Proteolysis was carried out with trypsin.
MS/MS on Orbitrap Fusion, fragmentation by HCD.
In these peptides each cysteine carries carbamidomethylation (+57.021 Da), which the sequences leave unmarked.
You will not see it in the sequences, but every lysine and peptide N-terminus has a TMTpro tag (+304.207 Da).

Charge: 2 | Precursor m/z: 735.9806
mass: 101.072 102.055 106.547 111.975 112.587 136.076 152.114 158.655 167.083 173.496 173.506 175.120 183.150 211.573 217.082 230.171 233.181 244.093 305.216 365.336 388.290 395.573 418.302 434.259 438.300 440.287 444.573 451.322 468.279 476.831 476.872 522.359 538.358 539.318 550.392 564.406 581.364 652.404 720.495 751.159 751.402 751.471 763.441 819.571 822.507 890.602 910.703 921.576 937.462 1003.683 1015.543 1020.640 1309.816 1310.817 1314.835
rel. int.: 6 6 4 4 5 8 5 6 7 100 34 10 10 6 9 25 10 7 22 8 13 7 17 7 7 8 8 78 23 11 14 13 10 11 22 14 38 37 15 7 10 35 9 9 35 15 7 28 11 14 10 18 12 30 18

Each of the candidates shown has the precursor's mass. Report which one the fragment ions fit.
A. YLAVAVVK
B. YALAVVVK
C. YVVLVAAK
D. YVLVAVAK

It is A, YLAVAVVK.

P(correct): 0.99
Peak assignments: 451.322: y1; 581.364: b2; 652.404: b3; 822.507: b5; 751.471: b4; 921.576: b6; 468.279: b1; 550.392: y2; 305.216: cleaved tag; 1020.640: b7; 720.495: y4; 890.602: y6; 1003.683: y7; 819.571: y5; 136.076: imm. Y; 440.287: a1